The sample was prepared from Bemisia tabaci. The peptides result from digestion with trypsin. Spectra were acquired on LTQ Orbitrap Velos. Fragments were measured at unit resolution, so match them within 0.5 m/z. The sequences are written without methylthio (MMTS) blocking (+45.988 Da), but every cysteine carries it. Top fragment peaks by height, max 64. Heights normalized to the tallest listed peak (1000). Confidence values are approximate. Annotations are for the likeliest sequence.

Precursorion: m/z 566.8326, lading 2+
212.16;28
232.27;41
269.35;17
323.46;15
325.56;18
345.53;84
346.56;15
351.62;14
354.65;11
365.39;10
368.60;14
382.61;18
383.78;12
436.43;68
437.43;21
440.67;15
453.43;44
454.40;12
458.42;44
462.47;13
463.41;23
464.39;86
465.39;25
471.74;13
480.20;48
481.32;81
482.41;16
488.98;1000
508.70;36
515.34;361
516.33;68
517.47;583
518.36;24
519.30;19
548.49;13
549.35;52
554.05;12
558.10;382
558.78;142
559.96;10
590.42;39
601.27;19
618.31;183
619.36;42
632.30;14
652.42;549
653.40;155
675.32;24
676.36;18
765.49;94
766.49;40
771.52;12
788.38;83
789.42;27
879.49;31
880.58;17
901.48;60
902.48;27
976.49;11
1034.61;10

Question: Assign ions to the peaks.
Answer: 232.27 [y2], 345.53 [y3], 458.42 [y4], 515.34 [y5], 652.42 [y6], 765.49 [y7], 879.49 [y8], 488.98 [y9²⁺], 517.47 [y10²⁺], 481.32 [b5], 618.31 [b6], 675.32 [b7], 788.38 [b8], 901.48 [b9], 463.41 [b5-H2O], 464.39 [b5-NH3], 453.43 [a5], 590.42 [a6], 558.10 [precursor-H2O²⁺], 558.78 [precursor-NH3²⁺], 465.39 [b5-NH3 13C], 482.41 [b5 13C], 516.33 [y5 13C], 619.36 [b6 13C], 653.40 [y6 13C], 766.49 [y7 13C], 789.42 [b8 13C], 880.58 [y8 13C], 902.48 [b9 13C]

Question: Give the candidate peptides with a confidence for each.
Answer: VGPNLHGIIGR, probability 99%

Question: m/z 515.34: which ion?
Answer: m/z 515.34 is due to y5, that is, the last 5 residues (GIIGR), charge 1+.

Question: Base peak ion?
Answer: What appears at m/z 488.98 is y9²⁺, namely the last 9 residues (PNLHGIIGR), charge 2+.

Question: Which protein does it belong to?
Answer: Cytochrome c domain-containing protein (BEMITA_LOCUS5035, A0A9P0EZR9), residues 33 to 43.